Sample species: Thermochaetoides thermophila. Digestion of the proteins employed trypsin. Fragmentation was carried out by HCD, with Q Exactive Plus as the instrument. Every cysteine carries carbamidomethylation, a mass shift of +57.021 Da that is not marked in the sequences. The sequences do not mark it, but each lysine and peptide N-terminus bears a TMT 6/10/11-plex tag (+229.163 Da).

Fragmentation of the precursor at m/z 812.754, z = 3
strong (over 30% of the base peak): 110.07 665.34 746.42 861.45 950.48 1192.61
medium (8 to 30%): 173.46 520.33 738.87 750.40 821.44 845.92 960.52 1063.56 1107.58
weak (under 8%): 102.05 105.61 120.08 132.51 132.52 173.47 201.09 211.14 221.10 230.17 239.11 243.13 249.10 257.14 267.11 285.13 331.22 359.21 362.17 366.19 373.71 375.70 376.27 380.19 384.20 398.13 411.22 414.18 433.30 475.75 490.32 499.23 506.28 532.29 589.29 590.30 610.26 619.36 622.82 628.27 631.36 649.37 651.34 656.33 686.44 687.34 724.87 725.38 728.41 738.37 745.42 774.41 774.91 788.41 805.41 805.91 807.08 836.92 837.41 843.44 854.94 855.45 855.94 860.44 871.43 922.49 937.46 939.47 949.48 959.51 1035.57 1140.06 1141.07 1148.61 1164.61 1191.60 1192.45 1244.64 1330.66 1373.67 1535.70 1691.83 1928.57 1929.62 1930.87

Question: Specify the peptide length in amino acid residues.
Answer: Number of residues: 17.

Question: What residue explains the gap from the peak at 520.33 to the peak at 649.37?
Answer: Observed difference: 129.04. Matching residue: glutamate (E). Residue mass: 129.04.

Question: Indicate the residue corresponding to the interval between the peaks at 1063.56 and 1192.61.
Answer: For a gap of 129.05, the match is glutamate (E), with residue mass 129.04.

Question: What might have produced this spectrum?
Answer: EFLMAEIEHFVDPESGK
Estimated confidence: confident

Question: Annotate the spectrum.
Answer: 376.27 is y1 | 433.30 is y2 | 520.33 is y3 | 649.37 is y4 | 746.42 is y5 | 373.71 is y5(2+) | 861.45 is y6 | 960.52 is y7 | 1107.58 is y8 | 1244.64 is y9 | 622.82 is y9(2+) | 687.34 is y10(2+) | 359.21 is b1 | 506.28 is b2 | 619.36 is b3 | 750.40 is b4 | 821.44 is b5 | 950.48 is b6 | 1063.56 is b7 | 1192.61 is b8 | 665.34 is b9(2+) | 738.87 is b10(2+) | 788.41 is b11(2+) | 845.92 is b12(2+) | 631.36 is y4-H2O | 728.41 is y5-H2O | 843.44 is y6-H2O | 656.33 is b9-H2O(2+) | 836.92 is b12-H2O(2+) | 331.22 is a1 | 922.49 is a6 | 1035.57 is a7 | 1164.61 is a8 | 807.08 is precursor-NH3(3+) | 201.09 is int. AE | 239.11 is int. EH-CO | 243.13 is int. EI | 249.10 is int. EH-H2O | 257.14 is int. HF-CO | 267.11 is int. EH | 285.13 is int. HF | 362.17 is int. FVD | 380.19 is int. IEH | 384.20 is int. HFV | 414.18 is int. EHF | 499.23 is int. HFVD | 102.05 is E immonium | 110.07 is H immonium | 120.08 is F immonium | 230.17 is tag ion | 837.41 is b12-H2O(2+) iso1

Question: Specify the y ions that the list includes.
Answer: y1, y2, y3, y4, y5, y6, y7, y8, y9 and y10.

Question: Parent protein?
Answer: glycine--tRNA ligase (CTHT_0023340, G0S4S3, Chaetomium thermophilum), residues 267 to 283.

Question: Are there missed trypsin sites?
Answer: The peptide contains none.

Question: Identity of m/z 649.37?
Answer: It is y4 at m/z 649.37: the last 4 residues (ESGK), charge 1+.